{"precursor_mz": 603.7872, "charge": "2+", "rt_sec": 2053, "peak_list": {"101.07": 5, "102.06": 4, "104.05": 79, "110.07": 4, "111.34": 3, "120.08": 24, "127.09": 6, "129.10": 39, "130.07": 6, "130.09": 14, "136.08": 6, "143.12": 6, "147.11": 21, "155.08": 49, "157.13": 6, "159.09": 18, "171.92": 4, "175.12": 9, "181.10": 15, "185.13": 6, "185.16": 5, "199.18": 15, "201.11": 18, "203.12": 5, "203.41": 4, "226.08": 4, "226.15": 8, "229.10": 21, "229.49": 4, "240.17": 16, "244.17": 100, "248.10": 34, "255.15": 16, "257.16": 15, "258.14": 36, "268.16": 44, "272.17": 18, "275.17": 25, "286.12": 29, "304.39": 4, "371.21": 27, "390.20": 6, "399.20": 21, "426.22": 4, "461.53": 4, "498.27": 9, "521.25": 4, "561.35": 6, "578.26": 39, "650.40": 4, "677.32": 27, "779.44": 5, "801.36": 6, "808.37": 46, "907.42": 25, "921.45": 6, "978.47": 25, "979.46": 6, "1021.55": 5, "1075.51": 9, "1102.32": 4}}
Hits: {"MPGIMVGMDQK": "confident, 99%"}
Modified residues: none
Formula: C50H87N13O15S3
Precursor error: -0.7 ppm
Neutral mass: 1205.560 Da
Order not shown by the fragments: G7-M8
Identified fragments: 101.07 imm(Q) | 104.05 imm(M) | 127.09 internal PG-CO | 129.10 y1-H2O | 130.09 y1-NH3 | 147.11 y1 | 155.08 internal PG | 201.11 a2 | 229.10 b2 | 257.16 y2-H2O | 258.14 y2-NH3 | 268.16 internal PGI | 275.17 y2 | 286.12 b3 | 371.21 a4 | 390.20 y3 | 399.20 b4 | 498.27 internal PGIMV | 578.26 y5 | 677.32 y6 | 808.37 y7 | 921.45 y8 | 978.47 y9 | 1075.51 y10

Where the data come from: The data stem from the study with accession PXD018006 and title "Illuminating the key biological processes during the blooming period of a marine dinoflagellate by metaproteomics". The specimen is from Prorocentrum donghaiense. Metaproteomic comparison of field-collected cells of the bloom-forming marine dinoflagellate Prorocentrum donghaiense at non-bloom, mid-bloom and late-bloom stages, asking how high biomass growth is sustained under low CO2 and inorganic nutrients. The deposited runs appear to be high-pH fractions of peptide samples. Recorded for this sample: material: cells (field phytoplankton); setting: coastal sea, dinoflagellate bloom area; extract: tryptic peptides, high-pH reversed-phase fraction. The proteins had been digested by trypsin. Spectra from Q Exactive HF, fragmentation method HCD.